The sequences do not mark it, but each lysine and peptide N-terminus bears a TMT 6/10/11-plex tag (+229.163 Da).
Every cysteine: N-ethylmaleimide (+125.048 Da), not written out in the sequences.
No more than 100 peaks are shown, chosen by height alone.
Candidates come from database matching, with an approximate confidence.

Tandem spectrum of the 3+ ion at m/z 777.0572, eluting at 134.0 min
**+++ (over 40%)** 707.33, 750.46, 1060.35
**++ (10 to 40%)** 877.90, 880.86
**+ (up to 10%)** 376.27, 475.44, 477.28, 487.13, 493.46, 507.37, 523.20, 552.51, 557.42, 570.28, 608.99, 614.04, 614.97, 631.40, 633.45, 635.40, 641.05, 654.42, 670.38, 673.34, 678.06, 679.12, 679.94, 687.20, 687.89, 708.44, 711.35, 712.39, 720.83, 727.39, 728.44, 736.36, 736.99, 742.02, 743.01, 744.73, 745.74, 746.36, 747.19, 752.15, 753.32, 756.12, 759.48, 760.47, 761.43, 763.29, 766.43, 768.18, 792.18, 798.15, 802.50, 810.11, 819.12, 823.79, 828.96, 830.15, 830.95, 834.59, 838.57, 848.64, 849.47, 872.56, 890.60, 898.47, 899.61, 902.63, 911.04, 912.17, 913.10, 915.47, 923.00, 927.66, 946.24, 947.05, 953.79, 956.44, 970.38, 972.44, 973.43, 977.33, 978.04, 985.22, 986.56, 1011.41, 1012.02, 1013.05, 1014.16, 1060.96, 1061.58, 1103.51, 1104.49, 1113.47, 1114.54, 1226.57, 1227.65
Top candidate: VADECIQIMGGM(ox)GFMK (likely, 65%) / VADECIQIM(ox)GGMGFMK (unlikely, 15%)
Protein match: Very long-chain specific acyl-CoA dehydrogenase, mitochondrial (Acadvl, P50544)
Protein positions: 430-445
Protein's organism: Mus musculus
Matched peaks for the first candidate: y1+ (376.27), y2+ (507.37), y3+ (654.42), y4+ (711.35), y4+ M+1 (712.39), b11++ (736.36), y7+ (972.44), b7+ (1113.47), b7+ M+1 (1114.54), b8+ (1226.57), b8+ M+1 (1227.65)

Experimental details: The sample material stems from Mus musculus. Digested with trypsin. Instrument and fragmentation method: LTQ Orbitrap Velos, CID. Expect fragment mass errors of up to 0.5 m/z.